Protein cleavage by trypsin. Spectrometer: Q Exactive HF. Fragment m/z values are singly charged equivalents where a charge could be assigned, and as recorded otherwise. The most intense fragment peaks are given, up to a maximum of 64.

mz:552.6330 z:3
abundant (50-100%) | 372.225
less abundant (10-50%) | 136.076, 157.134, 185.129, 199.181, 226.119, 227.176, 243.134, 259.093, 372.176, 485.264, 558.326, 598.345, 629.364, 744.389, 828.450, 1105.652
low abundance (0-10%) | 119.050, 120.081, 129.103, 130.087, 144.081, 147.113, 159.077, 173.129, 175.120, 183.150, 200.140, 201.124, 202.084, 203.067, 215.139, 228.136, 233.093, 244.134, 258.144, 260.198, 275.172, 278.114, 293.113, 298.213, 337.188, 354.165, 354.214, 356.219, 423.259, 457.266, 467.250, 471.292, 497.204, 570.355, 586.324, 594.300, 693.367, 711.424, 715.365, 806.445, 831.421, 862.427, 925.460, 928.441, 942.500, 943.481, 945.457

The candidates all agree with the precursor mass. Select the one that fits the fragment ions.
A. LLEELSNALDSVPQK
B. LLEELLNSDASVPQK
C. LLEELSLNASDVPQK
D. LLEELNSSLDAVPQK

B.

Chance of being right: 99%
Fragment ions: 372.225: y3+, 199.181: a2+, 226.119: internal PQ, 629.364: y6+, 485.264: b4+, 227.176: b2+, 372.176: internal LEE, 558.326: y5+, 598.345: b5+, 259.093: internal EE, 744.389: y7+, 243.134: internal LE, 828.450: p++, 147.113: y1+, 586.324: y11++, 129.103: y1-H2O+, 831.421: y8+, 354.165: internal LEE-H2O, 471.292: y4+, 356.219: b3+, 715.365: y13++, 570.355: a5+, 228.136: internal LN, 258.144: y2-NH3+, 467.250: b4-H2O+, 130.087: y1-NH3+, 215.139: internal LE-CO, 202.084: internal NS, 200.140: internal LN-CO, 945.457: y9+, 203.067: internal SD, 928.441: y9-NH3+, 275.172: y2+, 159.077: internal AS, 354.214: y3-H2O+, 457.266: a4+, 711.424: b6+